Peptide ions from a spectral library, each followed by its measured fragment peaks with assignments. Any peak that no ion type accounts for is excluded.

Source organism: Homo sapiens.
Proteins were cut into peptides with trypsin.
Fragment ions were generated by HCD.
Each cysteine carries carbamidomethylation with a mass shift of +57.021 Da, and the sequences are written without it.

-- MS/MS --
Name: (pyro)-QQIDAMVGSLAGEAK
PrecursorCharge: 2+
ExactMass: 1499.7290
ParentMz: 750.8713
| peak_mz | Rel. Int. | Annotation |
| :--- | :--- | :--- |
| 129.066 | 8 | internal AG |
| 147.112 | 13 | y1 |
| 240.098 | 45 | b2 |
| 300.156 | 23 | internal IDA |
| 325.185 | 10 | a3 |
| 353.181 | 21 | b3 |
| 404.212 | 12 | y4 |
| 468.210 | 78 | b4 |
| 475.250 | 8 | y5 |
| 539.246 | 100 | b5 |
| 670.288 | 11 | b6 |
| 675.369 | 11 | y7 |
| 732.388 | 97 | y8 |
| 831.455 | 56 | y9 |
| 962.488 | 33 | y10 |
| 1148.565 | 13 | y12 |
Estimated probability: 99%

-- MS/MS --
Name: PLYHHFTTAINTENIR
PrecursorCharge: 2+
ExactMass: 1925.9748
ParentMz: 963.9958
| peak_mz | Rel. Int. | Annotation |
| :--- | :--- | :--- |
| 175.119 | 24 | y1 |
| 183.149 | 10 | a2 |
| 211.145 | 24 | b2 |
| 273.135 | 15 | internal YH-CO |
| 275.126 | 21 | internal HH |
| 285.134 | 11 | internal HF |
| 301.130 | 12 | internal YH |
| 374.207 | 18 | b3 |
| 402.246 | 13 | y3 |
| 438.189 | 9 | internal YHH |
| 483.272 | 32 | a4 |
| 511.267 | 36 | b4 |
| 620.330 | 28 | a5 |
| 632.336 | 9 | y5 |
| 648.325 | 36 | b5 |
| 708.862 | 19 | y12²⁺ |
| 746.383 | 17 | y6 |
| 768.395 | 11 | y13-H2O²⁺ |
| 777.394 | 30 | y13²⁺ |
| 795.397 | 24 | b6 |
| 850.412 | 10 | y14-NH3²⁺ |
| 850.914 | 11 | y14-NH3²⁺ isotope |
| 858.931 | 14 | y14²⁺ |
| 930.503 | 19 | y8 |
| 954.990 | 16 | precursor-H2O²⁺ |
| 955.487 | 33 | precursor-NH3²⁺ |
| 1031.550 | 24 | y9 |
| 1132.597 | 71 | y10 |
| 1262.637 | 11 | y11-NH3 |
| 1279.667 | 100 | y11 |
| 1416.724 | 85 | y12 |
| 1553.797 | 12 | y13 |
Estimated probability: 99%

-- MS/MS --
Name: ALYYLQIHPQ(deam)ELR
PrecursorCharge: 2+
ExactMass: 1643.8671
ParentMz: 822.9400
| peak_mz | Rel. Int. | Annotation |
| :--- | :--- | :--- |
| 136.076 | 72 | imm(Y) |
| 157.134 | 21 | a2 |
| 175.119 | 33 | y1 |
| 185.129 | 23 | b2 |
| 251.150 | 14 | internal IH |
| 288.203 | 31 | y2 |
| 299.139 | 16 | internal YY-CO |
| 327.134 | 13 | internal YY |
| 348.192 | 54 | b3 |
| 483.263 | 13 | a4 |
| 511.259 | 20 | b4 |
| 624.338 | 14 | b5 |
| 643.343 | 100 | y5 |
| 752.396 | 15 | b6 |
| 780.401 | 97 | y6 |
| 893.487 | 50 | y7 |
| 1004.525 | 21 | y8-NH3 |
| 1021.546 | 59 | y8 |
| 1134.632 | 44 | y9 |
| 1297.694 | 24 | y10 |
Estimated probability: 99%

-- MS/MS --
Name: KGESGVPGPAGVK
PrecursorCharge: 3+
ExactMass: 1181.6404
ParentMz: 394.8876
| peak_mz | Rel. Int. | Annotation |
| :--- | :--- | :--- |
| 127.087 | 15 | internal PG-CO |
| 129.102 | 50 | y1-H2O |
| 130.086 | 28 | y1-NH3 |
| 147.113 | 33 | y1 |
| 155.082 | 43 | internal PG |
| 169.098 | 17 | b2-NH3 |
| 186.124 | 11 | b2 |
| 226.119 | 22 | internal GPA |
| 252.135 | 11 | internal PGP |
| 283.140 | 14 | internal GPAG |
| 297.156 | 18 | b3-H2O |
| 303.203 | 24 | y3 |
| 313.188 | 16 | y7²⁺ |
| 315.167 | 14 | b3 |
| 323.172 | 16 | internal PGPA |
| 325.186 | 21 | internal PAGV |
| 374.241 | 7 | y4 |
| 380.193 | 44 | internal PGPAG |
| 384.189 | 12 | b4-H2O |
| 402.200 | 11 | b4 |
| 441.210 | 35 | b5-H2O |
| 459.221 | 99 | b5 |
| 471.294 | 67 | y5 |
| 479.262 | 21 | internal PGPAGV |
| 528.315 | 92 | y6 |
| 530.294 | 24 | a6 |
| 540.281 | 10 | b6-H2O |
| 558.291 | 43 | b6 |
| 625.366 | 100 | y7 |
Estimated probability: 99%